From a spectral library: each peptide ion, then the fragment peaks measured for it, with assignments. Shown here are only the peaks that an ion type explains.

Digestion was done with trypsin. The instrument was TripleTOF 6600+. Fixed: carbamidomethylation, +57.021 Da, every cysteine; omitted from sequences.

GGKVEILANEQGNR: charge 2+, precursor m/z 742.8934
324.204:33 [b4-H2O] 342.214:33 [b4] 474.245:22 [y4] 697.418:56 [b7] 717.326:44 [y6]
901.448:100 [y8] 1196.628:9 [b12] 1242.644:44 [y11]
Conf.: 99%